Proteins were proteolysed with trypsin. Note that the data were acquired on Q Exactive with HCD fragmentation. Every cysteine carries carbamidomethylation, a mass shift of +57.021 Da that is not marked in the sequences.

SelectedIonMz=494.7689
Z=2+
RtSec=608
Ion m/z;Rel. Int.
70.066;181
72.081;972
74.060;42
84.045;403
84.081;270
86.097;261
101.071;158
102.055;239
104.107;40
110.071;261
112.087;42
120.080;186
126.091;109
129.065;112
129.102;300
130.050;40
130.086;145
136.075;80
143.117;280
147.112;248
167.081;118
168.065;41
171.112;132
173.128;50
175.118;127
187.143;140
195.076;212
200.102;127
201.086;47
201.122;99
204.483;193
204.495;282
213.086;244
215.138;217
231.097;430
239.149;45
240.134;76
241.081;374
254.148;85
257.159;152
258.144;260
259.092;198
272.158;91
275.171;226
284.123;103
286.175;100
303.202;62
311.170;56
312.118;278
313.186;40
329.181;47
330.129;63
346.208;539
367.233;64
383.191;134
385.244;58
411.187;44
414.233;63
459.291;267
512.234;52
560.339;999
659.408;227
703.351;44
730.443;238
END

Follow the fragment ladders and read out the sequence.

The neutral mass of the precursor (m/z 494.7689, 2+) is 987.523 Da.

The y-ion series, read from the C-terminus, with a start of 19.018 (water plus a proton):
y1 147.112: +128.094 = K
y2 275.171: +128.059 = Q
y3 346.208: +71.037 = A
y4 459.291: +113.083 = L/I
y5 560.339: +101.048 = T
y6 659.408: +99.069 = V
y7 730.443: +71.035 = A
Between the last y ion and the whole peptide (MH+): 258.09 = a mass that would fit E + E

We read the b series from the N-terminus, starting from a proton (1.007):
b2 259.092: +258.085 = a mass that would fit E + E
b3 330.129: +71.037 = A

Putting the steps together: [gap 258.085]AVTLAQK. This is not a full sequence. I and L are not distinguished.

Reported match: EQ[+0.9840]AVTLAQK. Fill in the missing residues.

258.085 Da is EQ[+0.9840], whose residues add up to 258.085.
Total: 987.524 Da calculated, 987.523 Da from the precursor.

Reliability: 98%
Identified fragments:
immonium V	72.081
immonium T	74.060
immonium E-H2O	84.045
immonium K-NH3	84.081
immonium L/I	86.097
immonium Q	101.071
a1	102.055
y1-H2O	129.102
y1-NH3	130.086
int. AV-CO	143.117
y1	147.112
int. AV	171.112
int. VT-CO	173.128
int. TL-CO	187.143
int. AQ	200.102
int. Q[+0.9840]A	201.086
int. VT	201.122
int. TL	215.138
a2	231.097
b2-H2O	241.081
y2-H2O	257.159
y2-NH3	258.144
b2	259.092
y5-NH3++	272.158
y2	275.171
int. TLA	286.175
b3-H2O	312.118
int. LAQ	313.186
y3-NH3	329.181
b3	330.129
y3	346.208
int. AVTL	385.244
b4-H2O	411.187
int. TLAQ	414.233
y4	459.291
b5-H2O	512.234
y5	560.339
y6	659.408
y7	730.443